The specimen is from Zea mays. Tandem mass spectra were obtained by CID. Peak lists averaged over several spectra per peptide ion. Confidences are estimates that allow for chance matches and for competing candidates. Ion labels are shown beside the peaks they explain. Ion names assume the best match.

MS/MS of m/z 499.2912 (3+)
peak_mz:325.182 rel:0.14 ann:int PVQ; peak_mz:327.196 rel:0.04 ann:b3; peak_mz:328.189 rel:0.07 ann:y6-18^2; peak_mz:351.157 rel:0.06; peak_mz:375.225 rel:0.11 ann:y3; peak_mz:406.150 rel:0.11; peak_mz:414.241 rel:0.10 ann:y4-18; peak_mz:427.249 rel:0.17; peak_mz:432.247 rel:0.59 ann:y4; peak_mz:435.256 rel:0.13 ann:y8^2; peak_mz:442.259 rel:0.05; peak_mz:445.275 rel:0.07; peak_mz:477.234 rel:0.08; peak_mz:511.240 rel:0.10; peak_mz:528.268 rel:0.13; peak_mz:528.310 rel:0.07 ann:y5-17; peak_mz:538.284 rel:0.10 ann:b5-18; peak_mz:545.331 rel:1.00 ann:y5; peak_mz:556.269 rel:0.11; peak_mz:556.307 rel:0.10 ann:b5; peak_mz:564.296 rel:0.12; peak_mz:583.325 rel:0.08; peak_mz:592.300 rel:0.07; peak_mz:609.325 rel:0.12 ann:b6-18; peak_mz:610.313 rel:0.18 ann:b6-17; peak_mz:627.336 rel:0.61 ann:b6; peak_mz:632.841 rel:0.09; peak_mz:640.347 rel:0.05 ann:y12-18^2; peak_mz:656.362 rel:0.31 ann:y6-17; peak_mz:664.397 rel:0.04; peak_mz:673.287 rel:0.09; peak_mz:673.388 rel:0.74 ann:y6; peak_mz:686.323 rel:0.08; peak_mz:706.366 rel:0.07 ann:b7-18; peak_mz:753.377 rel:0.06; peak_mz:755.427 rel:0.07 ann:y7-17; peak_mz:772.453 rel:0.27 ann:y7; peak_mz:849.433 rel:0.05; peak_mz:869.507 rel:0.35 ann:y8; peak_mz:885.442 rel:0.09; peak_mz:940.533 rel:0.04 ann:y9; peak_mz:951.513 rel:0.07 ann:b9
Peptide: VVQTQAPVQLGSLR
Confidence: high
Theoretical neutral mass: 1494.8518 Da
Cleavages seen: 8 of 13